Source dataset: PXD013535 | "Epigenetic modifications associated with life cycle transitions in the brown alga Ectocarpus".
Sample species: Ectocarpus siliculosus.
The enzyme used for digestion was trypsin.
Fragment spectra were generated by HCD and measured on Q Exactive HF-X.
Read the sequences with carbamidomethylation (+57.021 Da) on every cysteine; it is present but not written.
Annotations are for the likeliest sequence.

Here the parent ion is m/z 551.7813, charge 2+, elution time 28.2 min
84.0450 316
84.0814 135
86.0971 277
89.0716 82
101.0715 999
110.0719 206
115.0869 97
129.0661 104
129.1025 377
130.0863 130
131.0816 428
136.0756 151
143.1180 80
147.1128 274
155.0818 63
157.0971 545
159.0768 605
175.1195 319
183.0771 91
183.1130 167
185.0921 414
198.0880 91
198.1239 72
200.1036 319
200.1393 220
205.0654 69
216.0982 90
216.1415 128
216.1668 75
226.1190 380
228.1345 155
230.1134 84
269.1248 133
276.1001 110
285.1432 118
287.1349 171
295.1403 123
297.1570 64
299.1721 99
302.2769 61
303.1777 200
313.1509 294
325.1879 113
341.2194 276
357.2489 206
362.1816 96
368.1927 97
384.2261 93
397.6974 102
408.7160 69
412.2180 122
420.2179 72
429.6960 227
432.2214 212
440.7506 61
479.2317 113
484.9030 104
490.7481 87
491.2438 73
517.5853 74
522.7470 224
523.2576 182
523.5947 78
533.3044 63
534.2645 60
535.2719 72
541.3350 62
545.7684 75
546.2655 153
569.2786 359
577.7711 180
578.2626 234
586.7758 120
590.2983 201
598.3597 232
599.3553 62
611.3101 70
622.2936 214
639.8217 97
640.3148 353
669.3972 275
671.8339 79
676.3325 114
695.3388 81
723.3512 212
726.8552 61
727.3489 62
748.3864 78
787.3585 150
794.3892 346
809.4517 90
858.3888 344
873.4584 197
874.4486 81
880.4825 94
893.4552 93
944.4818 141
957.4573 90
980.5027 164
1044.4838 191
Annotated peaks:
- 147.11: y1+
- 357.25: y3+
- 541.34: y5+
- 598.36: y6+
- 669.40: y7+
- 408.72: y8++
- 873.46: y9+
- 944.48: y10+
- 159.08: b2+
- 230.11: b3+
- 287.13: b4+
- 129.10: y1-H2O+
- 130.09: y1-NH3+
- 809.45: y9-CH4SO+
- 880.48: y10-CH4SO+
- 269.12: b4-H2O+
- 131.08: a2+
- 84.08: K-NH3 immonium
- 86.10: L/I immonium
Call: SAAGM(ox)AGPSPLK 99%
Calculated mass: 1101.5488 Da
Mass error: -0.7 ppm
Bonds covered: 8 of 11
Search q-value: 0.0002
Protein: Uncharacterized protein (Esi_0018_0041, D7FNH0)
Residues: 37-48
Residues whose order the peaks leave open: S1-A2, P8-S9, P10-L11
Probable second peptide in the scan: SPQVAQSVAM(ox)AHEGAR [z=3] - y1+ 175.12, b2+ 185.09, y3+ 303.18, b3+ 313.15, b4+ 412.22, y4+ 432.22, y5+ 569.28, b6+ 611.31, y6+ 640.31, y8+ 858.39, y9+ 957.46, y10+ 1044.48